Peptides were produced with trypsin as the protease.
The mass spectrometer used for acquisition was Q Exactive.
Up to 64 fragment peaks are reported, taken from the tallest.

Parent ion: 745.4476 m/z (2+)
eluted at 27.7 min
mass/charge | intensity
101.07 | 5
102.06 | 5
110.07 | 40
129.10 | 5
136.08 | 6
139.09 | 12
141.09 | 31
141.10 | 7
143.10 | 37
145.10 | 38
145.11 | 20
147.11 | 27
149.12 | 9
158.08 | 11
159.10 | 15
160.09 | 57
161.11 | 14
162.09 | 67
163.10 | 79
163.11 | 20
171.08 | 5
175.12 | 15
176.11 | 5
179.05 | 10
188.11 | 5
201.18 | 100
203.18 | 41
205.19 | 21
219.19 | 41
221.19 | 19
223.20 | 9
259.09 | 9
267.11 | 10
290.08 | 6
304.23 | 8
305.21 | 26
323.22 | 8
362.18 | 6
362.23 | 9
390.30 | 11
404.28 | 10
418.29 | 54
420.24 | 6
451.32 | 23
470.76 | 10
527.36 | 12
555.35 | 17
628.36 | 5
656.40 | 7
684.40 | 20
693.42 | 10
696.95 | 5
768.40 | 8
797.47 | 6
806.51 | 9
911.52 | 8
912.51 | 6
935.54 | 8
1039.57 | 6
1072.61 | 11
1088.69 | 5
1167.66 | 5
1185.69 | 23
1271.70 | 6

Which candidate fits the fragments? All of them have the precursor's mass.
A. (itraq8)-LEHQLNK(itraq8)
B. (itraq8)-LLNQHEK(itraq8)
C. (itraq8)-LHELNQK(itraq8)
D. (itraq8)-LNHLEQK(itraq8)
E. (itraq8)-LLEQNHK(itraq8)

The answer is C, (itraq8)-LHELNQK(itraq8). Matched b and y fragment ions: 6 for A, 4 for B, 11 for C, 5 for D and 4 for E.

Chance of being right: 99%
Peak annotations: 418.29 = b1; 110.07 = H immonium; 305.21 = whole tag; 451.32 = y1; 684.40 = b3; 555.35 = b2; 527.36 = a2; 390.30 = a1; 1072.61 = y6; 693.42 = y3; 806.51 = y4; 911.52 = b5; 935.54 = y5; 656.40 = a3; 1039.57 = b6; 797.47 = b4; 102.06 = E immonium; 101.07 = Q immonium